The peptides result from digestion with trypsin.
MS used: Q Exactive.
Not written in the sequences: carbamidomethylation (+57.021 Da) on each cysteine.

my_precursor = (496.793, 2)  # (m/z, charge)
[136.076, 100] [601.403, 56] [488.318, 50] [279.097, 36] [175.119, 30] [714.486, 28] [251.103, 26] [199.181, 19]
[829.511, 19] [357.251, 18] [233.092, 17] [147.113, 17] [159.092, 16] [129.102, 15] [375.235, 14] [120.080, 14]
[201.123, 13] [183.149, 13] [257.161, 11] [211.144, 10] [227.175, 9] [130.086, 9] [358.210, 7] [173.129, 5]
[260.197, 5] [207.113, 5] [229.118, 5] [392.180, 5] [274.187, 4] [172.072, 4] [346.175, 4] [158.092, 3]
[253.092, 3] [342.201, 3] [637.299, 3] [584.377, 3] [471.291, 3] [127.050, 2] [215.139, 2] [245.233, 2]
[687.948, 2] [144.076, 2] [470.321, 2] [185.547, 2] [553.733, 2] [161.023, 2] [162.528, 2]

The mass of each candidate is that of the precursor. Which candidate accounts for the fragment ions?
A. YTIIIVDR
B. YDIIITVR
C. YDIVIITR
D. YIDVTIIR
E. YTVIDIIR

Answer: B (YDIIITVR). The number of matched b and y ions is 2 for A, 9 for B, 6 for C, 4 for D and 2 for E.

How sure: 99%
Ions assigned: 136.076 Imm-Y | 601.403 y5 | 488.318 y4 | 279.097 b2 | 175.119 y1 | 714.486 y6 | 251.103 a2 | 199.181 int(II-CO) | 829.511 y7 | 375.235 y3 | 201.123 int(TV) | 257.161 y2-NH3 | 227.175 int(II) | 358.210 y3-NH3 | 173.129 int(TV-CO) | 229.118 int(DI) | 392.180 b3 | 274.187 y2 | 158.092 y1-NH3 | 342.201 int(DII) | 584.377 y5-NH3 | 471.291 y4-NH3 | 215.139 int(IT)